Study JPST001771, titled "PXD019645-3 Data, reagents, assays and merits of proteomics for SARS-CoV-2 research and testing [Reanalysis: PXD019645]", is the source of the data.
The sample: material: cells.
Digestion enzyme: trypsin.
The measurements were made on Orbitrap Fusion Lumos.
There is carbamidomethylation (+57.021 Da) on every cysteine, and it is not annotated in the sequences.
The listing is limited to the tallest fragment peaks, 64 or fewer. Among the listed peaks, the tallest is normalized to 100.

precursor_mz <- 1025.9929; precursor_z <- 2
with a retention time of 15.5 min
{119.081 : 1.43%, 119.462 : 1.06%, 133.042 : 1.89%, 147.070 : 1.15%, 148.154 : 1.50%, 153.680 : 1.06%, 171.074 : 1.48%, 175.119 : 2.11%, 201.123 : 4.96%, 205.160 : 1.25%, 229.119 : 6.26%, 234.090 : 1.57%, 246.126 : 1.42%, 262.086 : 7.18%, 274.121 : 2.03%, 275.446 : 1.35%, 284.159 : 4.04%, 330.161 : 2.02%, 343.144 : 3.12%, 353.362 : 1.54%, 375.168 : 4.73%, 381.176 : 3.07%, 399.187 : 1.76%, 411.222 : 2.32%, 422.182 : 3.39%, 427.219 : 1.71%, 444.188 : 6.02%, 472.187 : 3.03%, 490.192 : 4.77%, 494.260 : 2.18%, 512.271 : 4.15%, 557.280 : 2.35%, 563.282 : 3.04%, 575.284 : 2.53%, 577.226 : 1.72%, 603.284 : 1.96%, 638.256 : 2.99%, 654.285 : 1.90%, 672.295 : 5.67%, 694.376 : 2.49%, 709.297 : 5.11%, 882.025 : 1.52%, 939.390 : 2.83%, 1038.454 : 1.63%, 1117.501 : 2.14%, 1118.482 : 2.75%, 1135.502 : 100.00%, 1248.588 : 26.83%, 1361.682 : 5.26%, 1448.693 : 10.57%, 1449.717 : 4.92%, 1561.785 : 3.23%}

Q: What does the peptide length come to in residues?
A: Number of residues: 18.

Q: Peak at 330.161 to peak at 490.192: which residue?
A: That is a gap of 160.031, so it matches cysteine (C) with carbamidomethylation (residue mass 160.031).

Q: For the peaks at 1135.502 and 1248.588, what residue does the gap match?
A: The observed gap, 113.086, agrees with the residue mass of leucine or isoleucine (L/I), 113.084.

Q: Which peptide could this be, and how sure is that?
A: DITCLSLLPVTEASECSR (99%)

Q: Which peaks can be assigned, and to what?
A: imm C(cam) (133.042); y1 (175.119); a2 (201.123); b2 (229.119); internal-TC-CO (234.090); internal-CL-CO (246.126); internal-TC (262.086); internal-CL (274.121); b3 (330.161); internal-ITC (375.168); y3 (422.182); internal-PVTE (427.219); b4-H2O (472.187); b4 (490.192); a5 (575.284); b5 (603.284); y5 (638.256); b6-H2O (672.295); y6 (709.297); y8 (939.390); y9 (1038.454); y10-H2O (1117.501); y10-NH3 (1118.482); y10 (1135.502); y11 (1248.588); y12 (1361.682); y13 (1448.693); y14 (1561.785)